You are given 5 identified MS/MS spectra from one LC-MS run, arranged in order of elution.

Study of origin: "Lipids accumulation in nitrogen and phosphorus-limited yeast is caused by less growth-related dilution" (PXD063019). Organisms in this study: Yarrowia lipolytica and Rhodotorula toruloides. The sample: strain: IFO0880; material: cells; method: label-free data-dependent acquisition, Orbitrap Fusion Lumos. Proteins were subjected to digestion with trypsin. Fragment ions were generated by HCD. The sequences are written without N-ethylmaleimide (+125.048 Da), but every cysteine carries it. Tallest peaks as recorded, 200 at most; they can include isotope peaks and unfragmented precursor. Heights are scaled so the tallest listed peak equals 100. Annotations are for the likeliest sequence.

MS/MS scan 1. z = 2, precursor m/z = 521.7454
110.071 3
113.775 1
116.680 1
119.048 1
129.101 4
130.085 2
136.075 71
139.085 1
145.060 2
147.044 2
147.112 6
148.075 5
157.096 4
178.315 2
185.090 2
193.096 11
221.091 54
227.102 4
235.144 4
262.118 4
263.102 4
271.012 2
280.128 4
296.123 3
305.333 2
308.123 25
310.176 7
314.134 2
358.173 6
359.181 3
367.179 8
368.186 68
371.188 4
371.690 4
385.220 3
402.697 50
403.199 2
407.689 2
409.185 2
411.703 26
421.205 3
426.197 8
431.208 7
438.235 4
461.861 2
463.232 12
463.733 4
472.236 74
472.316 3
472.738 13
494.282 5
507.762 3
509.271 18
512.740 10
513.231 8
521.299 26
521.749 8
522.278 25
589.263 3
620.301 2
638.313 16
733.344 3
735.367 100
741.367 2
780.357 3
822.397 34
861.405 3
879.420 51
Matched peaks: y1 = 147.112, y2 = 310.176, y3 = 438.235, y4 = 509.271, y5 = 638.313, y6 = 735.367, y6(2+) = 368.186, y7 = 822.397, y7(2+) = 411.703, y8 = 879.420, b2 = 221.091, b3 = 308.123, y1-H2O = 129.101, y1-NH3 = 130.085, y3-NH3 = 421.205, y5-H2O = 620.301, y6-H2O(2+) = 359.181, y7-H2O(2+) = 402.697, y8-H2O = 861.405, y8-H2O(2+) = 431.208, a2 = 193.096, a3 = 280.128, precursor-H2O(2+) = 512.740, precursor-NH3(2+) = 513.231, precursor(2+) = 521.749, internal-GS = 145.060, internal-SP-CO = 157.096, internal-SP = 185.090, internal-PE = 227.102, internal-SPE-H2O = 296.123, internal-SPE = 314.134, internal-PEAQ = 426.197, internal-PEAQY = 589.263, imm(Y) = 136.075, y7-H2O(2+)+i = 403.199
Top candidate: YGSPEAQYK (99%)
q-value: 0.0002

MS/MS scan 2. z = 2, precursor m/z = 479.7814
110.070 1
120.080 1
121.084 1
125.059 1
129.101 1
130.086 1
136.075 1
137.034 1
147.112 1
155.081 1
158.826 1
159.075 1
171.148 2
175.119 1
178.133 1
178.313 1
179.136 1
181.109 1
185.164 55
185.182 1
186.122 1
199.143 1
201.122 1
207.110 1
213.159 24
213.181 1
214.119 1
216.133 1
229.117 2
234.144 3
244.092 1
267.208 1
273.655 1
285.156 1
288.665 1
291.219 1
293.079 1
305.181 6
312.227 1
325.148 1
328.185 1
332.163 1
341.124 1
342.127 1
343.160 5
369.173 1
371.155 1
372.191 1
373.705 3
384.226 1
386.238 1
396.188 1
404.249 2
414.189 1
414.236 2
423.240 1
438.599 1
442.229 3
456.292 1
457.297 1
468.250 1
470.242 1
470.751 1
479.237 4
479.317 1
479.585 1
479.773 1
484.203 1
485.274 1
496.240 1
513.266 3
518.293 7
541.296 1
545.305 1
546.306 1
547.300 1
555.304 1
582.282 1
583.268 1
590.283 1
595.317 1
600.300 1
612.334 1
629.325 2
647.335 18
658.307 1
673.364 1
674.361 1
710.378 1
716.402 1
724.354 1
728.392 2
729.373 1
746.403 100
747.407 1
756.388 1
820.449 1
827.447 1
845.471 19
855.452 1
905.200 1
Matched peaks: y1 = 147.112, y2 = 234.144, y3 = 305.181, y4 = 404.249, y5 = 518.293, y6 = 647.335, y7 = 746.403, y7(2+) = 373.705, y8 = 845.471, y8(2+) = 423.240, b2 = 213.159, b3 = 312.227, y1-H2O = 129.101, y1-NH3 = 130.086, y2-H2O = 216.133, y4-H2O = 386.238, y6-H2O = 629.325, y7-H2O = 728.392, y7-NH3 = 729.373, y8-H2O(2+) = 414.236, a2 = 185.164, internal-AS = 159.075, internal-VV-CO = 171.148, internal-NV-CO = 186.122, internal-VV = 199.143, internal-VE-CO = 201.122, internal-NV = 214.119, internal-VE = 229.117, internal-EN = 244.092, internal-NVA = 285.156, internal-VEN-H2O = 325.148, internal-VVE = 328.185, internal-VEN = 343.160, internal-VVEN = 442.229, y7+i = 747.407
Top candidate: IVVENVASK (99%)
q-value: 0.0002

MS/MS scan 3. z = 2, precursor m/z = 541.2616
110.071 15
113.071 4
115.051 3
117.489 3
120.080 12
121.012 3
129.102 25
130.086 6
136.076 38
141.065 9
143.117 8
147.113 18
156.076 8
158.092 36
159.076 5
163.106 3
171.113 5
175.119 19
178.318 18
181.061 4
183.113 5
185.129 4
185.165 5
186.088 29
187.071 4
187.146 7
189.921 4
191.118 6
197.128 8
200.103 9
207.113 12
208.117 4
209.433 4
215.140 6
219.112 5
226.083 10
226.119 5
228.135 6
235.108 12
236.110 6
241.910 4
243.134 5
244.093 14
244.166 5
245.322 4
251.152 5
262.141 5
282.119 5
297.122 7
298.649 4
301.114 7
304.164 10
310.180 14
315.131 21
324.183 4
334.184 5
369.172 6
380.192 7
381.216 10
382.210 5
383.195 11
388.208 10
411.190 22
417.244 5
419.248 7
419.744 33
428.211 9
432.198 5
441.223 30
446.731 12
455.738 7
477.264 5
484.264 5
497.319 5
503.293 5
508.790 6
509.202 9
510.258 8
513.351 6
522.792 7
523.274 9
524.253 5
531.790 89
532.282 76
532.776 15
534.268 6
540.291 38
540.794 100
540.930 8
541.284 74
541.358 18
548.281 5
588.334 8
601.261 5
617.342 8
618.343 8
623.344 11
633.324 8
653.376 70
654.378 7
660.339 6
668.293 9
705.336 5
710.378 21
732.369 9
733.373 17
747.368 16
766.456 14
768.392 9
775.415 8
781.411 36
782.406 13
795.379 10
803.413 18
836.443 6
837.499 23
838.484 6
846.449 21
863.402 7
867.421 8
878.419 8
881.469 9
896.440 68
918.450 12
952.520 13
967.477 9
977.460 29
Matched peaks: y1 = 147.113, y2 = 310.180, y3 = 381.216, y4 = 510.258, y5 = 623.344, y6 = 710.378, y7 = 781.411, y8 = 896.440, y9 = 967.477, b2 = 186.088, b3 = 301.114, y1-H2O = 129.102, y1-NH3 = 130.086, y7-H2O(2+) = 382.210, y8-H2O = 878.419, a2 = 158.092, imm(Y) = 136.076
Top candidate: NADASLEAYK (99%)
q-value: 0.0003

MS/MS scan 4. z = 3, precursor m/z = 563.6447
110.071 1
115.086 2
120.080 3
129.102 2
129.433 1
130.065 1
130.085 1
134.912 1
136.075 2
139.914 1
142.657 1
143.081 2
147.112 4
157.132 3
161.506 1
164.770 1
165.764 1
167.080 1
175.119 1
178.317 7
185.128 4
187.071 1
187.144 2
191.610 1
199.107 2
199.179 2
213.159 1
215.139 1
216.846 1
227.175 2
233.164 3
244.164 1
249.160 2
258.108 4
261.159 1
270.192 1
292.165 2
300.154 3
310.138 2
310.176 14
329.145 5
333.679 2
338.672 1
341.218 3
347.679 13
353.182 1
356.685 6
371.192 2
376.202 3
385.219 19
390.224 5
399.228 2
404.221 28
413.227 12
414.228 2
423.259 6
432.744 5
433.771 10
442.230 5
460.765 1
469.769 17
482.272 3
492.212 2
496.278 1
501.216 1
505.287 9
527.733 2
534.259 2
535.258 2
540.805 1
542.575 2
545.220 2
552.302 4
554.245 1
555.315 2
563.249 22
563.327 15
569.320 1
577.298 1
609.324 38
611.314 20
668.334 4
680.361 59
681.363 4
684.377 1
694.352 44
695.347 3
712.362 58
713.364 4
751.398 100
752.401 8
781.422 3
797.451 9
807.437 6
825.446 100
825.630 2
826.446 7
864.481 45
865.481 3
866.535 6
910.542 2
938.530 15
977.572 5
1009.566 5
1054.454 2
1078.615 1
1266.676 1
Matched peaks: y1 = 147.112, y2 = 310.176, y3 = 423.259, y4 = 552.302, y5 = 609.324, y6 = 680.361, y7 = 751.398, y7(2+) = 376.202, y8 = 864.481, y8(2+) = 432.744, y9 = 977.572, y10 = 1078.615, b2 = 270.192, b3 = 385.219, b4 = 482.272, b5 = 611.314, b6 = 712.362, b6(2+) = 356.685, b7 = 825.446, b7(2+) = 413.227, b8 = 938.530, b8(2+) = 469.769, b9 = 1009.566, b9(2+) = 505.287, b10(2+) = 540.805, b11(2+) = 569.320, b12 = 1266.676, y1-H2O = 129.102, y1-NH3 = 130.085, y2-H2O = 292.165, b6-H2O = 694.352, b6-H2O(2+) = 347.679, b7-H2O = 807.437, b7-H2O(2+) = 404.221, b8-H2O(2+) = 460.765, b9-H2O(2+) = 496.278, a7 = 797.451, internal-AA-CO = 115.086, internal-AA = 143.081, internal-LA-CO = 157.132, internal-LA = 185.128, internal-GE = 187.071, internal-TL-CO = 187.144, internal-LL-CO = 199.179, internal-TL = 215.139, internal-LL = 227.175, internal-AGE = 258.108, internal-GEI = 300.154, internal-AAGE = 329.145, internal-AGEI = 371.192, imm(Y) = 136.075, y6+i = 681.363, b6+i = 713.364, y7+i = 752.401, b7+i = 826.446, y8+i = 865.481
Top candidate: RLDPETLLAAGEIYK (99%)
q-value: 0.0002

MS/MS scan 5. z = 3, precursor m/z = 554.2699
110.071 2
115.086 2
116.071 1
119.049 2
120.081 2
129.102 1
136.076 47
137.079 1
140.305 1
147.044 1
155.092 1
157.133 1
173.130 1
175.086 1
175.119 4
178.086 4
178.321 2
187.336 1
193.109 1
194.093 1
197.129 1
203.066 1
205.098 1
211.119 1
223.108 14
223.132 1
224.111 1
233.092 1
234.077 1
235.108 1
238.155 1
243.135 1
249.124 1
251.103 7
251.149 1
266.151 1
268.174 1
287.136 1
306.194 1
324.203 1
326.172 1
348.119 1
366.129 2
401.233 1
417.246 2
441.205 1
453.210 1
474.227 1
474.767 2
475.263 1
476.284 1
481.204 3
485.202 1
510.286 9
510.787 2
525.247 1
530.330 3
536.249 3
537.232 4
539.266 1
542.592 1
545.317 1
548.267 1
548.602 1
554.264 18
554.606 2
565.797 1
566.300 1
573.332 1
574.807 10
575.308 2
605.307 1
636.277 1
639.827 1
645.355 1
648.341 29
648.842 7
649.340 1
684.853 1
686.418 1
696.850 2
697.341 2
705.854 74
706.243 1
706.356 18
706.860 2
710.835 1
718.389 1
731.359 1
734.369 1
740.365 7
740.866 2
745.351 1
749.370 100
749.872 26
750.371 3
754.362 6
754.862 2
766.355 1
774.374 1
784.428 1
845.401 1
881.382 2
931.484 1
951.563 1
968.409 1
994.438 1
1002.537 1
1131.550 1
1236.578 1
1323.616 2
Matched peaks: y1 = 175.119, y3 = 417.246, y4 = 530.330, y5 = 645.355, y6(2+) = 401.233, y7(2+) = 474.767, y8(2+) = 510.286, y9(2+) = 574.807, y10(2+) = 648.341, y11(2+) = 705.854, y12(2+) = 749.370, b2 = 251.103, b3 = 366.129, y2-NH3 = 287.136, y6-NH3 = 784.428, y8-NH3 = 1002.537, y9-H2O(2+) = 565.797, y10-NH3(2+) = 639.827, y11-H2O(2+) = 696.850, y11-NH3(2+) = 697.341, y12-H2O(2+) = 740.365, b2-H2O = 233.092, b3-H2O = 348.119, a2 = 223.108, precursor-H2O(3+) = 548.267, internal-SD = 203.066, internal-LE = 243.135, imm(F) = 120.081, imm(Y) = 136.076, imm(Y)+i = 137.079, a2+i = 224.111, y8(2+)+i = 510.787, precursor-H2O(3+)+i = 548.602, y9-H2O(2+)+i = 566.300, y9(2+)+i = 575.308, y10(2+)+i = 648.842, y10(2+)+2i = 649.340, y11(2+)+i = 706.356, y11(2+)+2i = 706.860, y12-H2O(2+)+i = 740.866, y12(2+)+i = 749.872, y12(2+)+2i = 750.371
Top candidate: YSDFEAFRDILER (99%)
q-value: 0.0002